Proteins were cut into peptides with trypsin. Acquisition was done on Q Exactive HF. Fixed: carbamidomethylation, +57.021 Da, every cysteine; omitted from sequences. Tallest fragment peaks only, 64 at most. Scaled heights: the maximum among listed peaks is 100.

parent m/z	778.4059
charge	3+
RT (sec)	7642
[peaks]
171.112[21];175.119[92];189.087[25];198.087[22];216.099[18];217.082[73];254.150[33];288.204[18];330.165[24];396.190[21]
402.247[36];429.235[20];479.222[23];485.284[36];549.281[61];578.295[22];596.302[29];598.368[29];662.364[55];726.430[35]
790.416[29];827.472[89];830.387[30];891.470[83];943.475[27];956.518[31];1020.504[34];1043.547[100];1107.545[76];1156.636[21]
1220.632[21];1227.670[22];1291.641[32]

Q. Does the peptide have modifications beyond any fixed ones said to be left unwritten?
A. Yes; oxidation on M18.

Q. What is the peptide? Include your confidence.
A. {"EGINTVSELVALSETQLM(+15.99)NIR": 0.99}

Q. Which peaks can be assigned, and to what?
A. 1043.547 (y9-CH4SO); 175.119 (y1); 827.472 (y7-CH4SO); 891.470 (y7); 1107.545 (y9); 217.082 (internal SE); 549.281 (y4); 662.364 (y5); 485.284 (y4-CH4SO); 402.247 (y3); 726.430 (y6-CH4SO); 1020.504 (y8); 956.518 (y8-CH4SO); 830.387 (b8); 598.368 (y5-CH4SO); 790.416 (y6); 596.302 (b6-H2O); 943.475 (b9); 189.087 (internal SE-CO); 330.165 (internal SEL); 198.087 (internal NT-H2O); 1227.670 (y11-CH4SO); 1156.636 (y10-CH4SO); 1220.632 (y10); 171.112 (internal GI); 396.190 (b4-H2O); 429.235 (internal VSEL); 216.099 (internal NT); 288.204 (y2)

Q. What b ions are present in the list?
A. b8 and b9.